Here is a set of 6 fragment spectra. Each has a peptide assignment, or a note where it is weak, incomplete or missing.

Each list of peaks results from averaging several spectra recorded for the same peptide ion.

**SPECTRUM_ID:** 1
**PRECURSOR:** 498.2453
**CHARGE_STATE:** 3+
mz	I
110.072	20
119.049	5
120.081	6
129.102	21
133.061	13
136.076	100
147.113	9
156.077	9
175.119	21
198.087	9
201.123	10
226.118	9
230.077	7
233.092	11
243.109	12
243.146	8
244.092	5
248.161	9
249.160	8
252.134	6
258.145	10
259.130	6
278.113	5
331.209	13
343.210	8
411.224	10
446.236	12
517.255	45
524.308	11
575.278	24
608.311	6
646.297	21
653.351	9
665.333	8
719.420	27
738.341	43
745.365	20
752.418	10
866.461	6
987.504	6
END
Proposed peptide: YNDINKVEPMNR (prob. 0.99)
Elemental formula: C63H101N19O21S | Theoretical neutral mass: 1491.7140 Da | Protein match: Phosphoadenosine 5'-phosphosulfate reductase (cysH, P17854) | Order not fixed by the main ion series: D3-I4, N5-K6, P9-N11
Explained peaks:
- imm. Y, 136.076
- y1, 175.119
- internal ND, 230.077
- internal NK, 243.146
- y4^2, 259.130
- b2, 278.113
- y4, 517.255
- y10^2, 608.311
- y5, 646.297
- y11^2, 665.333
- y6, 745.365
- y8, 987.504

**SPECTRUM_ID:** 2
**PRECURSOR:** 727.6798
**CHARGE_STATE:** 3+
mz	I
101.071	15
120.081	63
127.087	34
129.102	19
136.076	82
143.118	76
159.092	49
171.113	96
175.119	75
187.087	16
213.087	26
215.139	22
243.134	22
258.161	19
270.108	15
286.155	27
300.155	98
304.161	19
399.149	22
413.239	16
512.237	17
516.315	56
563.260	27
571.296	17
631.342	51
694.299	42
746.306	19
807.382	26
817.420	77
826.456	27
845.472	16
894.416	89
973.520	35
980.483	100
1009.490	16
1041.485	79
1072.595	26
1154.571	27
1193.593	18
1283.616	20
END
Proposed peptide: VWSN[Deamidated]SGDLQNVYWDVLER (prob. 0.40); alternatively VWSNSGDLQ[Deamidated]NVYWDVLER (prob. 0.30); alternatively VWSNSGDLQN[Deamidated]VYWDVLER (prob. 0.25)
Protein match: Small-conductance mechanosensitive channel (mscS, P0C0S1)
Explained peaks, assuming the first:
- imm. Q, 101.071
- imm. Y, 136.076
- imm. W, 159.092
- y1, 175.119
- internal LE-CO, 215.139
- internal LE, 243.134
- a2, 258.161
- b2, 286.155
- y2, 304.161
- y4, 516.315
- internal NVYW, 563.260
- y5, 631.342
- y6, 817.420
- y7, 980.483
- y17^2, 1041.485
- y9, 1193.593

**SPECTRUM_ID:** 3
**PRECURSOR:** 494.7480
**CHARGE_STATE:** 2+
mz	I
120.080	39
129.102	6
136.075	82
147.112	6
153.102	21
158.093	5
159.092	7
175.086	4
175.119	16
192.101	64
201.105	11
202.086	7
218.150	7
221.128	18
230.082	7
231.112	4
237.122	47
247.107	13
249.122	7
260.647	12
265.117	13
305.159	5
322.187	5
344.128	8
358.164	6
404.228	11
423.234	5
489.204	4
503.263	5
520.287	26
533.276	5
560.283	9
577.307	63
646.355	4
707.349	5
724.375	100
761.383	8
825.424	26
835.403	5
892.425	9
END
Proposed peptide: YTFGPTFR (prob. 0.99)
Elemental formula: C48H65N11O12 | Theoretical neutral mass: 987.4814 Da | Protein match: Asparagine--tRNA ligase (asnS, P0A8M0) | Order not fixed by the main ion series: none
Explained peaks:
- imm. F, 120.080
- imm. Y, 136.075
- y1-NH3, 158.093
- y1, 175.119
- internal TF-CO, 221.128
- internal TF-H2O, 231.112
- a2, 237.122
- b2-H2O, 247.107
- internal TF, 249.122
- y4^2, 260.647
- b2, 265.117
- y2-NH3, 305.159
- y2, 322.187
- y3, 423.234
- y4-NH3, 503.263
- y4, 520.287
- y5-NH3, 560.283
- y5, 577.307
- y6-NH3, 707.349
- y6, 724.375
- y7, 825.424

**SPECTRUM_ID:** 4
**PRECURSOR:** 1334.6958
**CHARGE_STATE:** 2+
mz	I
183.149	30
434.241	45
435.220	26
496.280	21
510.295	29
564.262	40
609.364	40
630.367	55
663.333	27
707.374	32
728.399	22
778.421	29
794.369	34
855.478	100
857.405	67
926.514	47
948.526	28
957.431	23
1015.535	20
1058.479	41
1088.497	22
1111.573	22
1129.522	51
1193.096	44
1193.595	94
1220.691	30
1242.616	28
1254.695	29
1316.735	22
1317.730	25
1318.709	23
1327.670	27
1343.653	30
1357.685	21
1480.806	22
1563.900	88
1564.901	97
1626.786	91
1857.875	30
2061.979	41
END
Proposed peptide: YFQGSFDFLPIVSQIAPQPILC[Carbamidomethyl]K (prob. 0.60)
Explained peaks:
- y5, 630.367
- y7, 855.478
- y8, 926.514
- y11, 1254.695
- y14, 1563.900
- y14 isotope, 1564.901

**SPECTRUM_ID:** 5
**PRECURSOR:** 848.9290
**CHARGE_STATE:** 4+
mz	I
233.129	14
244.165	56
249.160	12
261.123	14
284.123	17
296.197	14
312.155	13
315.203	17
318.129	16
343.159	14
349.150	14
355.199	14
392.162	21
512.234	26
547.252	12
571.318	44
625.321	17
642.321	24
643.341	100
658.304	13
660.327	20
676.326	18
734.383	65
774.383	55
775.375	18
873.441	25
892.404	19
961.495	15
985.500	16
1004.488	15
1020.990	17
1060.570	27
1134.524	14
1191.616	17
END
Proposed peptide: WTSTAIITQPDVGQIAGYNNAMNVIYGQAAPK (prob. 0.90)
Elemental formula: C151H234N40O47S | Theoretical neutral mass: 3391.6871 Da | Protein match: Chain length determinant protein (wzzB, P76372) | Order not fixed by the main ion series: W1-A5, I6-A21, N23-I25, G27-A29, P31-K32
Explained peaks:
- y2, 244.165
- internal PDV, 312.155
- y3, 315.203
- internal YGQ, 349.150
- internal YNN, 392.162
- b5, 547.252
- y6, 571.318
- b6-H2O, 642.321
- y7, 734.383
- b9-NH3, 985.500
- y10, 1060.570
- y11, 1191.616

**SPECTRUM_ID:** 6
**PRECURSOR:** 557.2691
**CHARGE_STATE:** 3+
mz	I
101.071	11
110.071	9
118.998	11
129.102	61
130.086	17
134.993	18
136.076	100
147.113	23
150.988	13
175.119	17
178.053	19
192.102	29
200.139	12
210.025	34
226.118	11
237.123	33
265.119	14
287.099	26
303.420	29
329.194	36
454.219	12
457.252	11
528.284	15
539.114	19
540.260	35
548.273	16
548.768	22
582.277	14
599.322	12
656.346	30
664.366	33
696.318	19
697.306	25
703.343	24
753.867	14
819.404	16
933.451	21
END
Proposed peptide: YTDATGKNYGAAQPGR (prob. 0.99)
Elemental formula: C71H108N22O25 | Theoretical neutral mass: 1668.7856 Da | Protein match: UPF0441 protein YgiB (ygiB, P0ADT2) | Order not fixed by the main ion series: D3-K7, P14-G15
Explained peaks:
- imm. Q, 101.071
- imm. Y, 136.076
- y1, 175.119
- internal QP, 226.118
- a2, 237.123
- b2, 265.119
- y3, 329.194
- y4, 457.252
- y5, 528.284
- y6, 599.322
- y7, 656.346
- y14^2, 703.343
- y15^2, 753.867
- y8, 819.404
- y9, 933.451

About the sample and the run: Organism(s): Escherichia coli. Spectra were acquired by HCD fragmentation.